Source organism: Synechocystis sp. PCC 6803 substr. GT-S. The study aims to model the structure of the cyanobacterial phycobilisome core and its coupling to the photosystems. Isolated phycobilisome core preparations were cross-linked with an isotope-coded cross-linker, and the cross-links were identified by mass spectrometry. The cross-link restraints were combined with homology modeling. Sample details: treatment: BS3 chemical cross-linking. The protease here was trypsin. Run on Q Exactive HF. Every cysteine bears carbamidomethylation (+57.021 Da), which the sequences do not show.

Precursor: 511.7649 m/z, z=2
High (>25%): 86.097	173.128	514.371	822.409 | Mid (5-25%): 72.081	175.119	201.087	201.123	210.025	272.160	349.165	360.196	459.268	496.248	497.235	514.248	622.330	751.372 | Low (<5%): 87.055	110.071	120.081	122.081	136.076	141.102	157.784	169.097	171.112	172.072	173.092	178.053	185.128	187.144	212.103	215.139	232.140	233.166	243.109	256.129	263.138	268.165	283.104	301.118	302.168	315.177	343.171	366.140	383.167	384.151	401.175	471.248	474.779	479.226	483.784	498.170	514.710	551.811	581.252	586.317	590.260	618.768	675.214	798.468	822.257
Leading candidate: SIAEYVQGR
Probability correct: 0.99
Not ruled out: none found
Molecular formula: C44H71N13O15; Calculated monoisotopic mass: 1021.5193 Da; Error: -3.9 ppm; Matched intensity: 52%; Cleavages seen: 7 of 8; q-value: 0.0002; Protein match: Succinate dehydrogenase flavoprotein subunit (frdA, P73479); Species: Synechocystis sp.; Observed mass: 1021.515 Da; Stretches of unproven order: S1-I2
Assigned peaks: immonium V 72.081, immonium L/I 86.097, immonium Y 136.076, internal-AE-28 173.092, a2 173.128, y1 175.119, internal-IA 185.128, internal-AE 201.087, b2 201.123, y2 232.140, internal-YV 263.138, b3 272.160, y3-17 343.171, y3 360.196, y4 459.268, y5 622.330, y6 751.372, y7 822.409